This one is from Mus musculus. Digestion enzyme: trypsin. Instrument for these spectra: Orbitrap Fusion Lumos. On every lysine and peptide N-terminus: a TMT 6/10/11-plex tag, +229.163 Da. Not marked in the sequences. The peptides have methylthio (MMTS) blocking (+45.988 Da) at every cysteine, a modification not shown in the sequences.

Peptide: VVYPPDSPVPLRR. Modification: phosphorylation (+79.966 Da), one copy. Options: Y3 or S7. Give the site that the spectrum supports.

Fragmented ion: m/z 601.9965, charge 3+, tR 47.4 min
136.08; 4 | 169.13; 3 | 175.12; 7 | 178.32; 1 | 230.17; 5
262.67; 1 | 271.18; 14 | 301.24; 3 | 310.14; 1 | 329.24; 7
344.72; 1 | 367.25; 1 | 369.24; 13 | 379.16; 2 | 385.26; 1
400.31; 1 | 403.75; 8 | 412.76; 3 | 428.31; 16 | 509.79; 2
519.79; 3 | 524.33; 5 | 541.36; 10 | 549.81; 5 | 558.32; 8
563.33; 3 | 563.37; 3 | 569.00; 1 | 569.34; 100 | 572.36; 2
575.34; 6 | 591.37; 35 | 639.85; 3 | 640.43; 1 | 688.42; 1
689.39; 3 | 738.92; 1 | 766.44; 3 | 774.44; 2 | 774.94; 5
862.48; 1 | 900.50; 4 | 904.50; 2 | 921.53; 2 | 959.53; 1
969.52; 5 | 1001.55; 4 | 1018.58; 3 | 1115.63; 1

The site is S7: VVYPPDS[Phospho]PVPLRR. b3 at 591.37, b4 at 688.42 and b6 at 900.50: consistent with S7, not with Y3.

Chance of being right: 99%
Assignments:
569.34,precursor-H3PO4^3
591.37,b3
428.31,b2
271.18,y4^2
369.24,y6^2
541.36,y4
403.75,y7-H3PO4^2
558.32,y10-H3PO4^2
175.12,y1
329.24,b1
230.17,whole tag
524.33,y4-NH3
969.52,b7-H3PO4
900.50,b6
136.08,imm(Y)
766.44,b12-H3PO4^2
1018.58,y9-H3PO4
689.39,y12-H3PO4^2
301.24,a1
563.37,a3
639.85,y11-H3PO4^2
921.53,y8-H3PO4
509.79,y9-H3PO4^2
1115.63,y10-H3PO4
688.42,b4
262.67,y4-NH3^2
400.31,a2
310.14,internal-PPD
367.25,internal-PLR
640.43,y5